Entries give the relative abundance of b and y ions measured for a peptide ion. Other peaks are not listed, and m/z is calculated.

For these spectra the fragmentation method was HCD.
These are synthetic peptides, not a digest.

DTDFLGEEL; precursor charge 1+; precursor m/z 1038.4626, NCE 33
132.102=0.04[y1] 217.082=0.18[b2] 332.109=1.00[b3] 390.187=0.01[y3] 479.177=0.29[b4] 560.293=0.03[y5]
592.261=0.07[b5] 649.283=0.05[b6] 778.325=0.03[b7]

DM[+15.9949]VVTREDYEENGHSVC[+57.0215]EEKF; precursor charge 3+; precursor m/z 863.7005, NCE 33
166.086=0.31[y1] 263.070=1.00[b2] 294.181=0.86[y2] 362.138=0.35[b3] 423.224=0.21[y3] 461.206=0.07[b4]
481.716=0.06[b8^2] 518.232=0.16[y8^2] 546.743=0.07[y9^2] 552.266=0.09[y4] 603.764=0.09[y10^2] 668.285=0.07[y11^2]
712.297=0.27[y5] 811.365=0.08[y6] 814.338=0.25[y13^2] 846.352=0.39[b14^2] 889.868=0.44[b15^2] 898.398=0.74[y7]
939.402=0.12[b16^2] 962.425=0.29[b8] 1019.417=0.09[b17^2] 1035.456=0.08[y8] 1083.939=0.19[b18^2] 1092.478=0.09[y9]
1114.482=0.08[y18^2] 1125.488=0.19[b9] 1148.460=0.16[b19^2] 1206.521=0.09[y10] 1254.531=0.09[b10] 1554.638=0.07[b13]

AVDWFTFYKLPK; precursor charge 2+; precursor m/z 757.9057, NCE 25
147.113=0.05[y1] 171.113=0.23[b2] 244.166=0.83[y2] 286.140=0.34[b3] 357.250=0.27[y3] 472.219=0.21[b4]
485.345=0.14[y4] 522.300=0.05[y8^2] 615.340=0.56[y9^2] 619.287=0.12[b5] 648.408=0.19[y5] 672.853=1.00[y10^2]
720.335=0.08[b6] 722.387=0.11[y11^2] 795.476=0.25[y6] 867.404=0.07[b7] 896.524=0.68[y7] 1030.467=0.08[b8]
1043.592=0.68[y8] 1158.562=0.06[b9] 1229.672=0.15[y9] 1271.646=0.46[b10] 1344.699=0.36[y10]

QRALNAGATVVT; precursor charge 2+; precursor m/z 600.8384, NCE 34
120.066=0.27[y1] 219.134=1.00[y2] 285.167=0.11[b2] 327.688=0.27[b6^2] 356.204=0.78[b3] 391.717=0.49[b8^2]
442.241=0.84[b9^2] 469.288=0.27[b4] 491.775=0.05[b10^2] 583.331=0.27[b5] 654.368=0.32[b6] 711.390=0.41[b7]
782.427=0.59[b8] 883.474=0.92[b9] 982.543=0.81[b10] 1081.611=0.05[b11]

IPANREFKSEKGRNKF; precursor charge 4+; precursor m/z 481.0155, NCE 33
166.086=0.03[y1] 375.224=0.03[y6^2] 414.231=0.02[y10^3] 453.246=0.20[b12^3] 483.262=0.06[y8^2] 547.309=0.05[y9^2]
570.973=0.21[y14^3] 603.324=1.00[y15^3] 620.844=0.01[y10^2] 621.347=0.06[y5] 749.442=0.02[y6] 855.955=0.01[y14^2]
878.484=0.01[y7] 965.516=0.02[y8]

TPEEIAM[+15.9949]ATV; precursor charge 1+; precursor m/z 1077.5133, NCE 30
199.108=0.21[b2] 328.150=0.21[b3] 457.193=1.00[b4] 570.277=0.56[b5] 641.314=0.57[b6] 788.349=0.18[b7]
859.387=0.20[b8] 960.434=0.08[b9]

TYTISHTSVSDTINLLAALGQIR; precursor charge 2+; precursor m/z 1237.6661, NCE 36
175.119=0.37[y1] 265.118=0.59[b2] 288.203=0.06[y2] 366.166=0.53[b3] 416.262=0.04[y3] 473.283=0.36[y4]
586.367=0.29[y5] 703.341=0.06[b6] 728.441=0.47[y7] 804.389=0.25[b7] 841.525=0.35[y8] 891.421=0.06[b8]
954.609=0.24[y9] 955.029=0.06[y18^2] 990.489=0.07[b9] 1068.652=0.41[y10] 1181.736=0.23[y11] 1282.784=0.75[y12]
1397.811=0.33[y13] 1406.680=0.06[b13] 1484.843=1.00[y14] 1583.911=0.35[y15] 1670.944=0.82[y16] 1771.991=0.58[y17]
1909.050=0.14[y18] 1996.082=0.05[y19]